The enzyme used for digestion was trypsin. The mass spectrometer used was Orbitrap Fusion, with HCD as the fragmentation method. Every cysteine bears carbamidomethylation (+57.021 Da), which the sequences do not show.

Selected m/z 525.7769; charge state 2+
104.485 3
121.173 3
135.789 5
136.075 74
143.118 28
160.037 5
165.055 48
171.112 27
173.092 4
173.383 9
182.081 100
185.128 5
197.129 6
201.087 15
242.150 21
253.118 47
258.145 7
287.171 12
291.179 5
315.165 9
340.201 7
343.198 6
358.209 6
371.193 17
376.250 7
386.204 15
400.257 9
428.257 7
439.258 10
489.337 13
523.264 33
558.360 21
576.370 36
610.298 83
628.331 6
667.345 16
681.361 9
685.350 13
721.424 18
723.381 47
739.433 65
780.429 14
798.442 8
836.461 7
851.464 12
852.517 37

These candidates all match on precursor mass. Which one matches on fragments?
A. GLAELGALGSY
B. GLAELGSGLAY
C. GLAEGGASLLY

GLAELGSGLAY, option B. Matches (b and y ions) = 4 for A, 8 for B and 4 for C.

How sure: 99%
What each peak is:
136.08 → immonium Y
143.12 → a2
171.11 → b2
173.09 → internal AE-CO
182.08 → y1
185.13 → internal LA
201.09 → internal AE
242.15 → b3
253.12 → y2
258.15 → internal LGS
315.17 → internal LGSG
343.20 → a4
371.19 → b4
628.33 → b7
667.35 → b8-H2O
685.35 → b8
780.43 → b9-H2O
798.44 → b9
851.46 → b10-H2O